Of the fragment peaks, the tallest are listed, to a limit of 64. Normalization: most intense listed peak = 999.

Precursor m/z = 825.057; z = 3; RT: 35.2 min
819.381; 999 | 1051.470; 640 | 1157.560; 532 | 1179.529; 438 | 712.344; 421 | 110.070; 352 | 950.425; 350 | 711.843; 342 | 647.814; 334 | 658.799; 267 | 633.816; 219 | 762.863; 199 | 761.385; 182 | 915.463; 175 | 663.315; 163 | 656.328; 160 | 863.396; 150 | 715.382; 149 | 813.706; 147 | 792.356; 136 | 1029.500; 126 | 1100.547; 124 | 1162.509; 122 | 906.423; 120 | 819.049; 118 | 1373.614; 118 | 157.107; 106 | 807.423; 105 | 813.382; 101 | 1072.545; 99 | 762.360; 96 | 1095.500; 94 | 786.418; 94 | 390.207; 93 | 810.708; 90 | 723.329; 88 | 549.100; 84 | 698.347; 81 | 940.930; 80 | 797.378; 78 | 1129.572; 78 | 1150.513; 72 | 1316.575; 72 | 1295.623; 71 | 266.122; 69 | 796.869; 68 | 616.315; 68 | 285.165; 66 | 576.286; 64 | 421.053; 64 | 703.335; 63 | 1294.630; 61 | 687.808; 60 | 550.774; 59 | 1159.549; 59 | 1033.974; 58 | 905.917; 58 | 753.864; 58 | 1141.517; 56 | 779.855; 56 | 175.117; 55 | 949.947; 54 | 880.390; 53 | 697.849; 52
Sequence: RQPYAVAENAGHQTSAESWGTGR
How sure: near certain
Formula: C104H157N35O36; Backbone bonds with an ion: 17 of 22; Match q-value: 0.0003; Measured neutral mass: 2472.149 Da; Residues the ladder does not order: R1-Q2, P3-A5, G20-G22
Peak identities: prec-NH3+++ at 819.38; y10 at 1051.47; b11 at 1157.56; y11 at 1179.53; b13++ isotope at 712.34; immonium H at 110.07; y9 at 950.43; b13++ at 711.84; b12++ at 647.81; y12++ at 658.80; b8 at 915.46; y6 at 663.32; y8 at 863.40; b6 at 715.38; y7 at 792.36; b9 at 1029.50; b10 at 1100.55; y11-NH3 at 1162.51; b17++ isotope at 906.42; prec-H2O+++ at 819.05; y13 at 1373.61; y1-H2O at 157.11; a10 at 1072.55; b14++ at 762.36; b7 at 786.42; y4 at 390.21; b18-NH3++ at 940.93; a11 at 1129.57; y22-NH3++ at 1150.51; y12 at 1316.58; b12 isotope at 1295.62; int HQ at 266.12; b15-H2O++ at 796.87; b5 at 616.32; b2 at 285.17; y5 at 576.29; b13-NH3++ at 703.34; b12 at 1294.63; b10++ at 550.77; b17++ at 905.92; b22-NH3++ at 1141.52; y15++ at 779.86; y1 at 175.12

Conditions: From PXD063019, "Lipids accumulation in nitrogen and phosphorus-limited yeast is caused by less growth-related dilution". Species in the dataset: Yarrowia lipolytica and Rhodotorula toruloides. enzyme=trypsin. The data were collected using HCD fragmentation.